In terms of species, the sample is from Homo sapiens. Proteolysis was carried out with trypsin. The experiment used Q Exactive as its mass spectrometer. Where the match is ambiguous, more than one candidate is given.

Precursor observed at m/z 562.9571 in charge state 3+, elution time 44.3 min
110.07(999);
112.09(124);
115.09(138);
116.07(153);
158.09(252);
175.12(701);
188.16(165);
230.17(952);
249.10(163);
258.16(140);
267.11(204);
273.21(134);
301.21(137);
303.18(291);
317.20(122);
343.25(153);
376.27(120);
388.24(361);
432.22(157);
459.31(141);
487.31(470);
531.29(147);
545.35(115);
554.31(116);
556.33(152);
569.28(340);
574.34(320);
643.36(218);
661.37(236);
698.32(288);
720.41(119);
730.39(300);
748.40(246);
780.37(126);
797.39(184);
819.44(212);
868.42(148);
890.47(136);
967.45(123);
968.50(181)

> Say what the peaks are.
175.12 is y(1), 303.18 is y(2), 432.22 is y(3), 569.28 is y(4), 698.32 is y(5), 797.39 is y(6), 868.42 is y(7), 301.21 is b(1), 388.24 is b(2), 487.31 is b(3), 574.34 is b(4), 661.37 is b(5), 748.40 is b(6), 819.44 is b(7), 890.47 is b(8), 158.09 is y(1)-NH3, 780.37 is y(6)-NH3, 556.33 is b(4)-H2O, 643.36 is b(5)-H2O, 730.39 is b(6)-H2O, 273.21 is a(1), 459.31 is a(3), 720.41 is a(6), 249.10 is EH-H2O internal, 267.11 is EH internal, 110.07 is imm. H, 112.09 is imm. R-NH3, 230.17 is tag ion

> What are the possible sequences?
(tmt)-ASVSSSAAVEHEQR [high]

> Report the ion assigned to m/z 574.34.
That peak, m/z 574.34, is b(4): the first 4 residues (ASVS), charge 1+.